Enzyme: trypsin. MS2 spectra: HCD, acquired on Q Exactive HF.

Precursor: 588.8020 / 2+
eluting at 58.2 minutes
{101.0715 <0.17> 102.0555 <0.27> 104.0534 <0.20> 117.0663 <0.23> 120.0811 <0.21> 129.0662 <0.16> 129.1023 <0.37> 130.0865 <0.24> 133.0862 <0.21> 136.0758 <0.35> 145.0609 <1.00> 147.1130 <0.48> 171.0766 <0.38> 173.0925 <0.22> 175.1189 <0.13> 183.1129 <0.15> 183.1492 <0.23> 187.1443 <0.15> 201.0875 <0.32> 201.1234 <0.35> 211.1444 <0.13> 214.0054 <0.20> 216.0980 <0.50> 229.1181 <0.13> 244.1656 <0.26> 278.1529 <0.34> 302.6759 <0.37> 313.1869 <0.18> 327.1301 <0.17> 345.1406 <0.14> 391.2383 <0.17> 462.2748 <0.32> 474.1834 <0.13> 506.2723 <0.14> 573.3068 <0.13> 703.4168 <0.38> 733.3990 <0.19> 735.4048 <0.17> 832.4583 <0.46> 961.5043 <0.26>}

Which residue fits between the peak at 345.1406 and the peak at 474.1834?
For a gap of 129.0428, the match is glutamate (E), with residue mass 129.0426.

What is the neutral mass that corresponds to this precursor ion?
A neutral mass of 1175.589 Da follows from (m/z − 1.00728) × 2.

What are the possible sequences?
SGAEEIQALMK - 99%

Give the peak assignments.
101.0715 -> immonium Q; 102.0555 -> immonium E; 104.0534 -> immonium M; 117.0663 -> a(2); 129.0662 -> GA internal; 129.1023 -> y(1)-H2O; 130.0865 -> y(1)-NH3; 145.0609 -> b(2); 147.1130 -> y(1); 173.0925 -> AE-CO internal; 201.0875 -> AE internal; 216.0980 -> b(3); 278.1529 -> y(2); 313.1869 -> IQA internal; 327.1301 -> b(4)-H2O; 345.1406 -> b(4); 391.2383 -> y(3); 462.2748 -> y(4); 474.1834 -> b(5); 573.3068 -> y(5)-NH3; 703.4168 -> y(6); 832.4583 -> y(7); 961.5043 -> y(8)

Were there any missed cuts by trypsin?
The peptide contains none.